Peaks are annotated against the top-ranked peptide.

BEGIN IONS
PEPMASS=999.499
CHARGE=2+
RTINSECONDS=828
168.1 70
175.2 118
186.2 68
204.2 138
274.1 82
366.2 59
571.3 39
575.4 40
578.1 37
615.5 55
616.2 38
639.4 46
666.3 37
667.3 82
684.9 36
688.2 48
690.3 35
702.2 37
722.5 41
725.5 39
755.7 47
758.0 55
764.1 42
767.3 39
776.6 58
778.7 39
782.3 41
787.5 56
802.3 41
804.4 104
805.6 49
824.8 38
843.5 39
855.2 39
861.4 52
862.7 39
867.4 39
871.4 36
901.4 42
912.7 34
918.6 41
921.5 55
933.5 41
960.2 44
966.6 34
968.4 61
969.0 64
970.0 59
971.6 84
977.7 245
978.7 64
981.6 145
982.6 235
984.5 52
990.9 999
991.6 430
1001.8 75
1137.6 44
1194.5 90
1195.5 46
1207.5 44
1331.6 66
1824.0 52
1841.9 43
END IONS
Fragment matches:
y1+ 175.2
y12+ 1137.6
y13+ 1194.5
y14+ 1331.6
y14++ 666.3
y19+ 1841.9
y19++ 921.5
b6+ 667.3
b7+ 804.4
b8+ 861.4
b9+ 918.6
b7-NH3+ 787.5
b8-H2O+ 843.5
b9-NH3+ 901.4
a6+ 639.4
a7+ 776.6
precursor-H2O++ 990.9
b7+ M+1 805.6
y13+ M+1 1195.5
Ranking: {"RVLGQLHGGPSSCSATGTNR": 0.99}
Chemical formula: C80H136N30O28S | Cleavages seen: 6 of 19 | Protein match: Protease 1 (P15636) | Position in protein: 409-428 | Organism: Achromobacter lyticus | Neutral mass: 1996.983 Da | Order not shown by the fragments: V2-L6, P10-N19

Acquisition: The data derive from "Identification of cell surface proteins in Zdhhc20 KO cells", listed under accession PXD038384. Taxon: Mus musculus. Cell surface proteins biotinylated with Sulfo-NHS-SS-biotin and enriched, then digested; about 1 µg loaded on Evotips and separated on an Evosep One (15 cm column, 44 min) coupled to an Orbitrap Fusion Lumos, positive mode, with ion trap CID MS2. The sample: material: pancreatic cancer cells; genotype: wild type (parental); extract: cell surface biotinylation enrichment. Proteins were cut into peptides with trypsin. Acquired on Orbitrap Fusion Lumos with HCD. Fragment masses are of low resolution, good to about 0.5 m/z.